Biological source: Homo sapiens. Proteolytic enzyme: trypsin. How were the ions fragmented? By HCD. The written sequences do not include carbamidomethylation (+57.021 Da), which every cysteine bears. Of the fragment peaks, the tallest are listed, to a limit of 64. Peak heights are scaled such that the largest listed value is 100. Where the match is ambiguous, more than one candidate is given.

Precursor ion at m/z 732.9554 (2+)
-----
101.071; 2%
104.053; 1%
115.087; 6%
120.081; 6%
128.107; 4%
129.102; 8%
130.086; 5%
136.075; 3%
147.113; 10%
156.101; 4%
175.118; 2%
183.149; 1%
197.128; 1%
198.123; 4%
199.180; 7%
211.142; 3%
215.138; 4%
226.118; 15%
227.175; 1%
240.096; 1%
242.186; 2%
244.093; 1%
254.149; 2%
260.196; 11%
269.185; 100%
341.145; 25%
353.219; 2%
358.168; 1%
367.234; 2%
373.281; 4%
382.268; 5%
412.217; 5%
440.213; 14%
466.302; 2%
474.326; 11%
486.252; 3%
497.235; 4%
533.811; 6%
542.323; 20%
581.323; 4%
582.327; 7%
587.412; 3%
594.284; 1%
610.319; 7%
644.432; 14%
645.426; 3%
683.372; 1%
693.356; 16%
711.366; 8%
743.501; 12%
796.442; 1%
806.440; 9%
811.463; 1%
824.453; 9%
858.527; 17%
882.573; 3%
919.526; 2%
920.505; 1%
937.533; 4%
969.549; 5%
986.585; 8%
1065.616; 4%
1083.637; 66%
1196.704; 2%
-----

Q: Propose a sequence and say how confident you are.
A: (+42.01)-IIIPQDVGLTILK
Confidence in the match: 0.99

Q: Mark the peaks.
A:
| m/z | ion |
|---|---|
| 101.071 | Imm-Q |
| 128.107 | a1 |
| 129.102 | y1-H2O |
| 130.086 | y1-NH3 |
| 147.113 | y1 |
| 156.101 | b1 |
| 183.149 | IP-CO internal |
| 197.128 | LT-H2O internal |
| 198.123 | PQ-CO internal |
| 199.180 | II-CO internal |
| 211.142 | IP internal |
| 215.138 | LT internal |
| 226.118 | PQ internal |
| 227.175 | II internal |
| 242.186 | y2-H2O |
| 244.093 | QD internal |
| 260.196 | y2 |
| 269.185 | b2 |
| 341.145 | PQD internal |
| 373.281 | y3 |
| 382.268 | b3 |
| 440.213 | PQDV internal |
| 474.326 | y4 |
| 497.235 | PQDVG internal |
| 533.811 | y10-NH3^2 |
| 542.323 | y10^2 |
| 587.412 | y5 |
| 610.319 | PQDVGL internal |
| 644.432 | y6 |
| 743.501 | y7 |
| 858.527 | y8 |
| 986.585 | y9 |
| 1083.637 | y10 |

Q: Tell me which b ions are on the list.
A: b1, b2 and b3.

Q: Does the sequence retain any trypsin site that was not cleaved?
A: The peptide contains none.

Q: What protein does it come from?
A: Heat shock 70 kDa protein 12A (HSPA12A, O43301), residues 504 to 516.

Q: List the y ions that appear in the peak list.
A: y1, y2, y3, y4, y5, y6, y7, y8, y9 and y10.